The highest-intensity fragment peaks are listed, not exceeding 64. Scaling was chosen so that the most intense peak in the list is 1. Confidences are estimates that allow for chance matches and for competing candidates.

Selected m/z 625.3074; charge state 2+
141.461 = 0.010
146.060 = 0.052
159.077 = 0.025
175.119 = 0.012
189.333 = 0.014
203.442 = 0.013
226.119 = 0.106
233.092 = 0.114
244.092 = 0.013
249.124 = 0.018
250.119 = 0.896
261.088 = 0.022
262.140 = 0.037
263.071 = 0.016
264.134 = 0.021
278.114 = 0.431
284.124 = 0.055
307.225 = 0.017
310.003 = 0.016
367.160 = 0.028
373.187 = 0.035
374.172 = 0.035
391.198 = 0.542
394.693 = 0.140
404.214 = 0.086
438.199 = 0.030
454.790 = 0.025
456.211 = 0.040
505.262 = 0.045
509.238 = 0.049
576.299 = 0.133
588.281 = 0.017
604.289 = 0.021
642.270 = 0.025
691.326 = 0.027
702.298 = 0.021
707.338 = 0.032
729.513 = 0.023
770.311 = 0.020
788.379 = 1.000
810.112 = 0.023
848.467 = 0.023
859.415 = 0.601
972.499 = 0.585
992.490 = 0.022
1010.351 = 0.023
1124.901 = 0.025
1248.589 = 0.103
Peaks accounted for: 788.38 (y(8)); 250.12 (a(2)); 859.42 (y(9)); 972.50 (y(10)); 391.20 (b(3)); 278.11 (b(2)); 394.69 (y(8)++); 576.30 (y(6)); 404.21 (y(4)); 284.12 (int. APD); 505.26 (y(5)); 456.21 (int. PDATA); 262.14 (y(2)); 373.19 (b(3)-H2O); 374.17 (b(3)-NH3); 691.33 (y(7)); 261.09 (b(2)-NH3)
What it could be:
- NYLAPDATAADK [0.99]
Chemical formula: C54H84N14O20 | Calculated mass: 1248.5986 Da | Mass error: +1.3 ppm | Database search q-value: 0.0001 | Organism: Mus musculus | Observed mass: 1248.600 Da | Residues whose order the peaks leave open: N1-Y2, D11-K12

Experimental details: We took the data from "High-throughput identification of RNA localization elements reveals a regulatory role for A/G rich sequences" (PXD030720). The origin of the sample is Mus musculus. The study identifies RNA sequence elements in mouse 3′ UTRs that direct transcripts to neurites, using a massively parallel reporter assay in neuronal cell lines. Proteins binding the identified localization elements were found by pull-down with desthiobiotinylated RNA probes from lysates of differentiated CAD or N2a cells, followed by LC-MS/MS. Conditions of this sample: material: RNA pull-down eluate from differentiated neuronal cell lysate; extract: desthiobiotinylated RNA affinity purification. The peptides come from proteins digested with trypsin. Source instrument: Q Exactive HF. Note that fragments of known charge are reported as if singly charged.